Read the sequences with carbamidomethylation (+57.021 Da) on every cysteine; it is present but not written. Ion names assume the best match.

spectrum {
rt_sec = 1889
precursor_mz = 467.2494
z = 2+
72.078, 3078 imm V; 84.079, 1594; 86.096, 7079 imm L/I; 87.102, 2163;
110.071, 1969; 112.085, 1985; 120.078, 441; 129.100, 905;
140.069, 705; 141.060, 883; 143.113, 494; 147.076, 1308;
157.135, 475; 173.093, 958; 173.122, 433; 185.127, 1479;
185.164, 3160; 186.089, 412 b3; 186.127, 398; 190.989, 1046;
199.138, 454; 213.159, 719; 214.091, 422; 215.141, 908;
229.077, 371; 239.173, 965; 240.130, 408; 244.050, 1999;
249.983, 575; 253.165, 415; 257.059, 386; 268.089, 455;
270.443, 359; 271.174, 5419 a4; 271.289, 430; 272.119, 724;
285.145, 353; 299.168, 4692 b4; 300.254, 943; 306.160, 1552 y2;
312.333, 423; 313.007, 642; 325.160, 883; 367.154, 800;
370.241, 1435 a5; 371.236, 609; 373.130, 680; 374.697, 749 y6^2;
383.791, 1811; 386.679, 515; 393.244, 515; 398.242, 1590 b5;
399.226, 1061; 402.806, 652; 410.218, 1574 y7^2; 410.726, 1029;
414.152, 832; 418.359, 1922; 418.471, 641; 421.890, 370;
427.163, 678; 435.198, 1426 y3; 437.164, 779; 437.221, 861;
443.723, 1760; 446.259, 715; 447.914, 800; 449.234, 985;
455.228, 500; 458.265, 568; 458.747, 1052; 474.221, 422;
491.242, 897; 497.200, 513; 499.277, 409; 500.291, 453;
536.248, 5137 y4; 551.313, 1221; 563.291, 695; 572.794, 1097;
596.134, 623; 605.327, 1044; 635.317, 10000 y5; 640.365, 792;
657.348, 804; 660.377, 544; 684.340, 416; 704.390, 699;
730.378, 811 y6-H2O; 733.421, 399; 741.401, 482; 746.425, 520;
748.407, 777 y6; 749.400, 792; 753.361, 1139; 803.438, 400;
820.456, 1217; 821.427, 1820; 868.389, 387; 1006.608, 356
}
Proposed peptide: GGAIVTEMR
Posterior probability: 0.90
Formula: C38H68N12O13S | Calculated monoisotopic mass: 932.4750 Da | Matched intensity: 39% | Cleavages seen: 6 of 8 | Protein match: KH domain-containing protein (L484_013579, W9QPS3) | Location: 386-394 | Observed mass: 932.484 Da

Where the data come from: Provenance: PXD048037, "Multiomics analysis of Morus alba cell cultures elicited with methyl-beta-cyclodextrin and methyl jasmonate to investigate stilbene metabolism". Derived from Morus alba. The sample: material: suspension culture cells; extract: total protein, phenol extraction, tryptic digest. The proteins underwent trypsin digestion. The peptide ions were fragmented by CID; the mass spectrometer was 6550 iFunnel Q-TOF LC/MS.